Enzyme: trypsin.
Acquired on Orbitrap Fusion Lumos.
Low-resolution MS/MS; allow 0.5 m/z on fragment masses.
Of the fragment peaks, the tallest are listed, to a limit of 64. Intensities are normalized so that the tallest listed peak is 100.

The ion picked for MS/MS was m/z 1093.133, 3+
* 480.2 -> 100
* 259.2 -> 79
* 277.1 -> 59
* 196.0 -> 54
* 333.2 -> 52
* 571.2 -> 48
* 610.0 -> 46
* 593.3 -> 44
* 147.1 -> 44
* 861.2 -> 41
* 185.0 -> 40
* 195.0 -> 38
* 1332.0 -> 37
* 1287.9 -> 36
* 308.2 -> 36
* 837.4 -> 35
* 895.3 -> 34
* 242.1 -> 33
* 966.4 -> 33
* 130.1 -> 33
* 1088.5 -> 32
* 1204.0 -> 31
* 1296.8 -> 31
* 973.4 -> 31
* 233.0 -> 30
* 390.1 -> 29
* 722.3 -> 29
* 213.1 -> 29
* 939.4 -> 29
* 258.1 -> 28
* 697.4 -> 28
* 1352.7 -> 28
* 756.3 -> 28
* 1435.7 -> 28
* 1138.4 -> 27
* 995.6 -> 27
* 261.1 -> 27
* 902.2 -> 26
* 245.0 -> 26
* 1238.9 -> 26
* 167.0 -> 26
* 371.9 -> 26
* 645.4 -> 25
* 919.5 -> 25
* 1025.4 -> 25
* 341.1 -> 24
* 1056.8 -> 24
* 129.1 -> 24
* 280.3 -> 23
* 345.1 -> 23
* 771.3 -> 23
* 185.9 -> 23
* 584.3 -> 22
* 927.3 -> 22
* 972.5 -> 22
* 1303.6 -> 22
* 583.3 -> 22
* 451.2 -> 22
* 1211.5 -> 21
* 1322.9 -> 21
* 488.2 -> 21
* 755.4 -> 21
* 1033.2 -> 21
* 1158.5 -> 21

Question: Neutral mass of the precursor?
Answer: In daltons, 3276.377, from (m/z − 1.00728) × 3.

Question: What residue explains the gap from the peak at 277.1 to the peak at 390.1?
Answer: The match is leucine or isoleucine (L/I): gap 113.0, residue mass 113.1.

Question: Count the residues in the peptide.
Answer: Peptide length = 28 residues.

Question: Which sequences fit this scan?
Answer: EM(ox)LQANAMGLRDEEAPS(ph)ENEEDELFGEK
Match confidence: 98%
Next best: none found

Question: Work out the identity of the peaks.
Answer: y4 480.2; y2-NH3 or b2-H2O 259.2; b2 277.1; y3 333.2; b5-H2O 571.2; y5 593.3; y1 147.1; y22(2+) 1287.9; y7 837.4; y8 966.4; b3 390.1; y6 722.3; y2-H2O 258.1; b7-H2O 756.3; y25-H2O(2+) 1435.7; y15(2+) 902.2; y1-H2O 129.1; y19(2+) 1158.5